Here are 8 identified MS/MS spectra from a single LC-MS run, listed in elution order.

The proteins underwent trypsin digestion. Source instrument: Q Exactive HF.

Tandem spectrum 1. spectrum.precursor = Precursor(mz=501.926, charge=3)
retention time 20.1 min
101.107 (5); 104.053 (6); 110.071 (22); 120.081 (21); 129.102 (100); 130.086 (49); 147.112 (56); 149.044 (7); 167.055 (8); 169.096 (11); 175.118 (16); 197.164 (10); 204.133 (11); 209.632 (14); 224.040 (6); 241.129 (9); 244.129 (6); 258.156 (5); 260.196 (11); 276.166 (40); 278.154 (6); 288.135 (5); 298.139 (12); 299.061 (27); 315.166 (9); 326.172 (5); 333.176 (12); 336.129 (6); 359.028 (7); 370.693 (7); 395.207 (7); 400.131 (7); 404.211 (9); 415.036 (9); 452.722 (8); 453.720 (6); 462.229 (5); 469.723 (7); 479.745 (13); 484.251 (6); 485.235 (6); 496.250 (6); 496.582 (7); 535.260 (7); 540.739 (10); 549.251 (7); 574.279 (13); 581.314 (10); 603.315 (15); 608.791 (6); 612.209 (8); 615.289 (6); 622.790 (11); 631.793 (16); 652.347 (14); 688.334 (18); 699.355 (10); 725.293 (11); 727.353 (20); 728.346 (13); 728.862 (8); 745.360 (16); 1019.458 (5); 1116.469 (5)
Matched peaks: 147.112 is y1 +K; 260.196 is y2 +I; 204.133 is y3²⁺ +F; 581.314 is y4 +C[+71.0371]; 652.347 is y5 +A; 395.207 is y6²⁺ +H; 452.722 is y7²⁺ +D; 1019.458 is y8 +D; 574.279 is y9²⁺ +K; 631.793 is y10²⁺ +D; 688.334 is y11²⁺ +L; 462.229 is b8²⁺; 549.251 is b9²⁺ +C[+71.0371]; 622.790 is b10²⁺ +F; 129.102 is y1-H2O; 130.086 is y1-NH3; 453.720 is b8-NH3²⁺; 540.739 is b9-NH3²⁺; 101.107 is a1; 496.250 is precursor-NH3³⁺; 110.071 is Imm-H; 120.081 is Imm-F; 496.582 is precursor-NH3³⁺ iso1
Interpretation: KLDKDDHAC[+71.0371]FIK (confidence 0.90)

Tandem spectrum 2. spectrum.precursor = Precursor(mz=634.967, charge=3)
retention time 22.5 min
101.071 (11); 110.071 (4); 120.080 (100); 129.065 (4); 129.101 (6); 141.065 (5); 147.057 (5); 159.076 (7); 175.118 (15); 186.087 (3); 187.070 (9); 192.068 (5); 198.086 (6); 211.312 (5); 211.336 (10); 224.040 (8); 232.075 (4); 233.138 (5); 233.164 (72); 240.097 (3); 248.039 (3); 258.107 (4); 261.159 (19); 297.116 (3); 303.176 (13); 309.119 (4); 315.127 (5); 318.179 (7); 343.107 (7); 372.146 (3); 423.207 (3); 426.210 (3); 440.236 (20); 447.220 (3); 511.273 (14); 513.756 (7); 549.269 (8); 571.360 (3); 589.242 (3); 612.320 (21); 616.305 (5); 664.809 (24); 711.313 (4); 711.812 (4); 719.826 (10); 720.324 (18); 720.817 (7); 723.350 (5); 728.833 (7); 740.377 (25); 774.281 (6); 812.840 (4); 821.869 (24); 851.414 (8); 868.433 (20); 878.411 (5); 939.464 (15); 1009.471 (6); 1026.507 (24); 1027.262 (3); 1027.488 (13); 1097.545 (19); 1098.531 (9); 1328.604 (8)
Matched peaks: 175.118 is y1 +R; 303.176 is y2 +Q; 440.236 is y3 +H; 511.273 is y4 +A; 612.320 is y5 +T; 740.377 is y6 +Q; 868.433 is y7 +Q; 939.464 is y8 +A; 1026.507 is y9 +S; 513.756 is y9²⁺; 1097.545 is y10 +A; 549.269 is y10²⁺; 1328.604 is y12 +GC[+71.0371]; 664.809 is y12²⁺; 728.833 is y13²⁺ +Q; 821.869 is y15²⁺ +GE; 878.411 is y16²⁺ +L; 261.159 is b2 +FL; 318.179 is b3 +G; 447.220 is b4 +E; 423.207 is y3-NH3; 723.350 is y6-NH3; 851.414 is y7-NH3; 426.210 is y7-NH3²⁺; 1009.471 is y9-NH3; 719.826 is y13-H2O²⁺; 720.324 is y13-NH3²⁺; 233.164 is a2; 141.065 is internal-AS-H2O; 159.076 is internal-AS; 186.087 is internal-QG; 187.070 is internal-GE; 232.075 is internal-GC[+71.0371]; 240.097 is internal-EQ-H2O; 258.107 is internal-EQ; 297.116 is internal-GEQ-H2O; 315.127 is internal-GEQ; 101.071 is Imm-Q; 110.071 is Imm-H; 120.080 is Imm-F
Interpretation: FLGEQGC[+71.0371]ASAQQTAHQR (confidence 0.90)

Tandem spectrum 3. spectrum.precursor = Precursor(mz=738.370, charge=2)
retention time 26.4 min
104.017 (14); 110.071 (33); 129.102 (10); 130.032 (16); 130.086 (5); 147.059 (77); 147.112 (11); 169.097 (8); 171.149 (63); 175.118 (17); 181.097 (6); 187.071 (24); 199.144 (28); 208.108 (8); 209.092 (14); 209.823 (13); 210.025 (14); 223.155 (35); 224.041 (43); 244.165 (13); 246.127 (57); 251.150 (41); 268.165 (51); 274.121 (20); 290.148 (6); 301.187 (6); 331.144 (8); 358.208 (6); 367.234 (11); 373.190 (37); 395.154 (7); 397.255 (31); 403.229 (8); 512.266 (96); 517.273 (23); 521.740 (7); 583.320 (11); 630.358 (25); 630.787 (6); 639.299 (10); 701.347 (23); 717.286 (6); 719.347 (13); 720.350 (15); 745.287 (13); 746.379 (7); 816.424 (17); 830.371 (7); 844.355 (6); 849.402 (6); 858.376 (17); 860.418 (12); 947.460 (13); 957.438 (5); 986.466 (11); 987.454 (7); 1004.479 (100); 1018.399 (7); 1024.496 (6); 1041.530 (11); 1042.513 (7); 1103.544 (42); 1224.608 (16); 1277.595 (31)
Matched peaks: 147.112 is y1 +K; 397.255 is y3 +HI; 583.320 is y5 +AD; 746.379 is y6 +Y; 860.418 is y7 +N; 947.460 is y8 +S; 1004.479 is y9 +G; 1103.544 is y10 +V; 1277.595 is y11 +C[+71.0371]; 639.299 is y11²⁺; 199.144 is b2 +VV; 373.190 is b3 +C[+71.0371]; 129.102 is y1-H2O; 130.086 is y1-NH3; 986.466 is y9-H2O; 987.454 is y9-NH3; 630.787 is y11-NH3²⁺; 171.149 is a2; 331.144 is internal-C[+71.0371]VG; 110.071 is Imm-H
Interpretation: VVC[+71.0371]VGSNYADHIK (confidence 0.90)

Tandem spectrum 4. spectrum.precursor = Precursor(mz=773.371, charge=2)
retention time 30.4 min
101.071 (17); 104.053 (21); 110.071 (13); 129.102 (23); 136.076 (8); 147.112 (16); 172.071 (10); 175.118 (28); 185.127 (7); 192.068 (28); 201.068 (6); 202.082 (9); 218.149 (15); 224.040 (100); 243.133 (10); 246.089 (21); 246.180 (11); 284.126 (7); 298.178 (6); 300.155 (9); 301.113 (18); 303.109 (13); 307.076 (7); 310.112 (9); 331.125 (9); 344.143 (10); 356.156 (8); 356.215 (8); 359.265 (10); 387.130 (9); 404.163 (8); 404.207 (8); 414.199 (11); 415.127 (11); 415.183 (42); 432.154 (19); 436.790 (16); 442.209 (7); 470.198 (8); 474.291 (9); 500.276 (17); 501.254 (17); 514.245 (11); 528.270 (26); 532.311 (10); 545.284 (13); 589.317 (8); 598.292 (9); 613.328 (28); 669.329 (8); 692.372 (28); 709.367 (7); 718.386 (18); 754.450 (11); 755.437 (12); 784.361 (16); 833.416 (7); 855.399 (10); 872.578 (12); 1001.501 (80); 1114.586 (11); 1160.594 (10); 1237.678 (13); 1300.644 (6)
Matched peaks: 147.112 is y1 +K; 218.149 is y2 +A; 404.207 is y4 +AD; 532.311 is y5 +K; 718.386 is y6 +W; 833.416 is y7 +D; 1001.501 is y9 +PA; 501.254 is y9²⁺; 1114.586 is y10 +L; 1300.644 is y12 +GE; 246.089 is b2 +MN; 303.109 is b3 +G; 432.154 is b4 +E; 129.102 is y1-H2O; 415.127 is b4-NH3; 300.155 is internal-GEL; 301.113 is internal-NGE; 414.199 is internal-NGEL; 470.198 is internal-PADW; 598.292 is internal-PADWK; 669.329 is internal-PADWKA; 104.053 is Imm-M
Interpretation: MNGELPADWKADAK (confidence 0.99)
Bonds covered: 10 of 13
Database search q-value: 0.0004
Order not shown by the fragments: M1-N2, P6-A7, A11-D12

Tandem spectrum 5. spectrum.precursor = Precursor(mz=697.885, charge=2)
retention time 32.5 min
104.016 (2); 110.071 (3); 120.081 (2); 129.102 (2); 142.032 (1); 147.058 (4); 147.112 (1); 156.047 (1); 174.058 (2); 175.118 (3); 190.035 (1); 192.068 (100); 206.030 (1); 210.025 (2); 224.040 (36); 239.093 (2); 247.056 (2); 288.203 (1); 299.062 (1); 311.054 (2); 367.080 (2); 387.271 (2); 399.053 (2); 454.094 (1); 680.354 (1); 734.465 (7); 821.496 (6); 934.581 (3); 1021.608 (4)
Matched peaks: 175.118 is y1 +R; 288.203 is y2 +L; 387.271 is y3 +V; 734.465 is y6 +PHI; 821.496 is y7 +S; 934.581 is y8 +L; 1021.608 is y9 +S; 110.071 is Imm-H
Interpretation: AGAC[+71.0371]SLSPHIVLR (confidence 0.90)

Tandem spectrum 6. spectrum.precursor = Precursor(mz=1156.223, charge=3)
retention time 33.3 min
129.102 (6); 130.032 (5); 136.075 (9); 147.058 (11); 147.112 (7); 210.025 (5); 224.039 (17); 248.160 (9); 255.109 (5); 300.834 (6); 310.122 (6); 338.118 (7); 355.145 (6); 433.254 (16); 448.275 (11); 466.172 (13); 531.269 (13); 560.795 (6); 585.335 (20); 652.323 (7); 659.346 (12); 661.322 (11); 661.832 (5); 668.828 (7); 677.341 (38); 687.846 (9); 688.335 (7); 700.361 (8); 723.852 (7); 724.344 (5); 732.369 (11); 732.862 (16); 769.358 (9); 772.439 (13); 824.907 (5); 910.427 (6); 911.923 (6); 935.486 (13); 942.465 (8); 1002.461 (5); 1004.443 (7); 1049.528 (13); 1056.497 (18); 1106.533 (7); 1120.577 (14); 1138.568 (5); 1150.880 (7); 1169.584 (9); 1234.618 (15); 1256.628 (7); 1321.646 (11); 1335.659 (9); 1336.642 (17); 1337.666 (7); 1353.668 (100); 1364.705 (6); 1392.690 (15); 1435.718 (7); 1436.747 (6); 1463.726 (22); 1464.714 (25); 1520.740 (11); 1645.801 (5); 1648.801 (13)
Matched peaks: 147.112 is y1 +K; 248.160 is y2 +T; 448.275 is y4 +SL; 585.335 is y5 +H; 700.361 is y6 +D; 942.465 is y8 +NQ; 1056.497 is y9 +N; 1169.584 is y10 +L; 1256.628 is y11 +S; 1353.668 is y12 +P; 677.341 is y12²⁺; 1002.461 is y17²⁺; 433.254 is b3 +IYR; 659.346 is b5 +PE; 772.439 is b6 +I; 935.486 is b7 +Y; 1049.528 is b8 +N; 1120.577 is b9 +A; 560.795 is b9²⁺; 1234.618 is b10 +N; 1321.646 is b11 +S; 661.322 is b11²⁺; 1392.690 is b12 +A; 1463.726 is b13 +A; 732.369 is b13²⁺; 1520.740 is b14 +G; 1648.801 is b15 +Q; 824.907 is b15²⁺; 911.923 is b16²⁺ +C[+71.0371]; 129.102 is y1-H2O; 1335.659 is y12-H2O; 1336.642 is y12-NH3; 668.828 is y12-NH3²⁺; 1464.714 is y13-NH3; 732.862 is y13-NH3²⁺; 652.323 is b11-H2O²⁺; 687.846 is b12-H2O²⁺; 688.335 is b12-NH3²⁺; 723.852 is b13-NH3²⁺; 310.122 is internal-C[+71.0371]Y-CO; 338.118 is internal-C[+71.0371]Y; 466.172 is internal-QC[+71.0371]Y; 136.075 is Imm-Y
Interpretation: IYRPEIYNANSAAGQC[+71.0371]YQPSLNNQDHSLTK (confidence 0.90)

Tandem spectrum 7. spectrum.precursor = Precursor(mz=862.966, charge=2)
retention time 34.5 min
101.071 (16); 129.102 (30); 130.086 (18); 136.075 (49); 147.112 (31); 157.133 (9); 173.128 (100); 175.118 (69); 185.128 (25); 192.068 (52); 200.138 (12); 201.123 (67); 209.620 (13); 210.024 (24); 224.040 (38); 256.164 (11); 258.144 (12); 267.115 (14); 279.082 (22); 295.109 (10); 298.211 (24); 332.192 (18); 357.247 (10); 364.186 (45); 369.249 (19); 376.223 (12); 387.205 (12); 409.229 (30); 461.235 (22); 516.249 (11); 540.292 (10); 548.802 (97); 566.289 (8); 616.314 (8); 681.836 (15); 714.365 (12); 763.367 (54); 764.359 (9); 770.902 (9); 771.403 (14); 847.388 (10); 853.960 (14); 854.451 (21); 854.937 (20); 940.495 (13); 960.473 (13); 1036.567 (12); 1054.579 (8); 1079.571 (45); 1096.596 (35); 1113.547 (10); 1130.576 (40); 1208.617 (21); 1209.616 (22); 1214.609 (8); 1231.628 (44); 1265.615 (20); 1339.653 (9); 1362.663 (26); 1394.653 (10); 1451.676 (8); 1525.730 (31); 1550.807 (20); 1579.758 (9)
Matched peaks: 175.118 is y1 +R; 409.229 is y3 +PH; 1096.596 is y9; 548.802 is y9²⁺; 714.365 is y12²⁺ +AME; 770.902 is y13²⁺ +I; 185.128 is b2 +LA; 298.211 is b3 +I; 369.249 is b4 +A; 1550.807 is b14; 1079.571 is y9-NH3; 540.292 is y9-NH3²⁺; 1208.617 is y10-NH3; 1339.653 is y11-NH3; 157.133 is a2; 853.960 is precursor-H2O²⁺; 854.451 is precursor-NH3²⁺; 256.164 is internal-AIA; 387.205 is internal-AIAM; 136.075 is Imm-Y; 771.403 is y13²⁺ iso1; 1209.616 is y10-NH3 iso1
Interpretation: LAIAMEPGTYIRPHR (confidence 0.90)
Bonds covered: 6 of 14
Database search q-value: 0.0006
Order not shown by the fragments: L1-A2, M5-E6, P7-R12, P13-H14
Probably co-isolated: TVYMTGLIRDDEGQK, charge 2, m/z 863.43; its peaks: 147.112 is y1; 201.123 is b2; 332.192 is y3; 364.186 is b3; 461.235 is y4; 847.388 is y7; 960.473 is y8; 1130.576 is y10; 1231.628 is y11; 1265.615 is b11; 1362.663 is y12; 1394.653 is b12; 1451.676 is b13; 1525.730 is y13

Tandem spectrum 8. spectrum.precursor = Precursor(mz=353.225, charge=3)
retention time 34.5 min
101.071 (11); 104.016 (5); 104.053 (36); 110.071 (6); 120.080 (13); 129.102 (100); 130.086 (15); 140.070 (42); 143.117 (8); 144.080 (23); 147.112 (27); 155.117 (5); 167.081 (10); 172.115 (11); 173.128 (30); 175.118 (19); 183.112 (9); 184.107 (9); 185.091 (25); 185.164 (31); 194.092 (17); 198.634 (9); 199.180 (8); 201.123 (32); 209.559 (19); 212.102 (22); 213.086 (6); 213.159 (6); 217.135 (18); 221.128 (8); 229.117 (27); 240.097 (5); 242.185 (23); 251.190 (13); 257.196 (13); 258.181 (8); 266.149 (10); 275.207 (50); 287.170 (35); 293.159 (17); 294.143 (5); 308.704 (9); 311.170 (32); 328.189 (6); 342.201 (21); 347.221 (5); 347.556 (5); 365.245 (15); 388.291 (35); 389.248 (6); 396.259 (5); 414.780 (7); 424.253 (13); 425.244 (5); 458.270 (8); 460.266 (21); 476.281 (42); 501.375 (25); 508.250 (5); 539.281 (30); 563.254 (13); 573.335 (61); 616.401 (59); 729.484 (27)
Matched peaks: 147.112 is y1 +K; 275.207 is y2 +K; 388.291 is y3 +I; 501.375 is y4 +L; 251.190 is y4²⁺; 616.401 is y5 +D; 308.704 is y5²⁺; 729.484 is y6 +I; 365.245 is y6²⁺; 414.780 is y7²⁺ +V; 129.102 is y1-H2O; 130.086 is y1-NH3; 257.196 is y2-H2O; 258.181 is y2-NH3; 212.102 is b2-H2O; 213.086 is b2-NH3; 311.170 is b3-H2O; 424.253 is b4-H2O; 539.281 is b5-H2O; 101.071 is a1; 347.221 is precursor-H2O³⁺; 342.201 is internal-IDL; 347.556 is precursor-H2O³⁺ iso1
Interpretation: QTVIDLIKK (confidence 0.99)
Bonds covered: 7 of 8
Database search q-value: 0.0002
Order not shown by the fragments: Q1-T2